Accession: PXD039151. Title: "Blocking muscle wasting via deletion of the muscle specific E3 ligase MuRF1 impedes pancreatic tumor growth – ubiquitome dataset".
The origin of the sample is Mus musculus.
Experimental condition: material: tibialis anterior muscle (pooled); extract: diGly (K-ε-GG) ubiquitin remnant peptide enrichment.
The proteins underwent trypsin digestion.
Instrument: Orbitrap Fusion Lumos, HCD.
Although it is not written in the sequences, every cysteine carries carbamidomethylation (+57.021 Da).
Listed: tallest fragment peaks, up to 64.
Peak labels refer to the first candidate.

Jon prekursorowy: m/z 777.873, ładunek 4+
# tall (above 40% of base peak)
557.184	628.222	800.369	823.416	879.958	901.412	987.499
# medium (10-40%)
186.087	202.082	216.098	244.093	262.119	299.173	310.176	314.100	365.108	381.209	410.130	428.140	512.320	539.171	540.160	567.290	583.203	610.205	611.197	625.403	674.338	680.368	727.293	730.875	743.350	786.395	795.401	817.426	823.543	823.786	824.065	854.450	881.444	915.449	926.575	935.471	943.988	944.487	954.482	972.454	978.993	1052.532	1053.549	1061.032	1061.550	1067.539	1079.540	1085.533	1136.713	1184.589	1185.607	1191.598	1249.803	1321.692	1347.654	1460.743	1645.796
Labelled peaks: 186.087 int. GQ, 202.082 int. SN, 216.098 int. SQ, 244.093 int. NE, 262.119 int. GGF, 299.173 int. QIG, 310.176 y(2), 314.100 b(3), 381.209 y(3), 410.130 b(4)-H2O, 428.140 b(4), 539.171 b(5)-H2O, 540.160 b(5)-NH3, 557.184 b(5), 567.290 y(4), 610.205 b(6)-H2O, 611.197 b(6)-NH3, 628.222 b(6), 674.338 y(10)++, 680.368 y(5), 727.293 b(7), 730.875 y(11)++, 786.395 y(12)-NH3++, 817.426 y(6), 823.416 y(13)++, 879.958 y(14)++, 935.471 y(15)-NH3++, 943.988 y(15)++, 944.487 y(15)++ M+1, 954.482 y(7), 978.993 y(16)-NH3++, 987.499 y(16)++, 1052.532 y(17)-NH3++, 1053.549 y(8), 1061.032 y(17)++, 1184.589 y(9), 1191.598 y(20)++, 1347.654 y(10), 1460.743 y(11)
Suggested sequence: [-17.0265]-QDSNEAVGGFFSQIGQLYMVHHLWAYK (high, 99%)
Chemical formula: C144H202N36O40S; Share of listed intensity explained: 66%; Protein: Glioblastoma amplified sequence (Nipsnap2, Q7TMG8); Position in protein: 209-235; Measured neutral mass: 3107.463 Da; Residues the ladder does not order: Q1-S3, G8-F10, G15-Q16, Y26-K27
Likely interfering peptide: SLFLLRPVPILLATGGGYAGYR (3+, m/z 778.78): 800.369 y(8), 901.412 y(9), 926.575 b(8), 972.454 y(10), 1085.533 y(11), 1136.713 b(10), 1249.803 b(11)